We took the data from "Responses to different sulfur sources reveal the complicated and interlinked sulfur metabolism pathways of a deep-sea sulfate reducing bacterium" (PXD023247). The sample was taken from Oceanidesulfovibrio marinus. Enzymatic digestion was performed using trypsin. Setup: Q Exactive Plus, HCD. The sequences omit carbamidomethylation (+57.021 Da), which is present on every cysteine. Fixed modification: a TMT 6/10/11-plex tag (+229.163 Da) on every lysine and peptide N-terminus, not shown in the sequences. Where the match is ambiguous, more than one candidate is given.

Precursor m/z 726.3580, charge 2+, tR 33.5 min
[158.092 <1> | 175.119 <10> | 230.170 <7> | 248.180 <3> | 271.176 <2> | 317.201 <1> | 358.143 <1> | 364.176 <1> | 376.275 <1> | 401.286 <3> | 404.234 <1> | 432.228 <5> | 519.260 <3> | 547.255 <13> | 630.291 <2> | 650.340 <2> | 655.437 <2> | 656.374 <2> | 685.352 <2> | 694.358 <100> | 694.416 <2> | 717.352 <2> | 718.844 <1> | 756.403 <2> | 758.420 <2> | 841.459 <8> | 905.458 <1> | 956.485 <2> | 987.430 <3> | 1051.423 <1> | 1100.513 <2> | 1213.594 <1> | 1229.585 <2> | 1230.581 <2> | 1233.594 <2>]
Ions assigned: 175.119 [y1], 401.286 [y3], 758.420 [y6], 905.458 [y7], 317.201 [b1], 432.228 [b2], 547.255 [b3], 1051.423 [b7], 158.092 [y1-NH3], 271.176 [y2-NH3], 841.459 [y7-CH4SO], 956.485 [y8-CH4SO], 630.291 [b4-CH4SO], 987.430 [b7-CH4SO], 1100.513 [b8-CH4SO], 1213.594 [b9-CH4SO], 404.234 [a2], 519.260 [a3], 694.358 [p-CH4SO^2+], 717.352 [p-H2O^2+], 358.143 [int. PME], 230.170 [intact tag]
First choice: SDDM[Oxidation]PMELLR
Match confidence: 90%
Runners-up: SDDMPM[Oxidation]ELLR, 10%
These differ only in where the modification sits.
Formula: C57[13C]4H103N14[15N]O21S2
Calculated monoisotopic mass: 1450.6999 Da
Precursor mass error: +1.1 ppm
Share of listed intensity explained: 87%
Cleavages seen: 6 of 9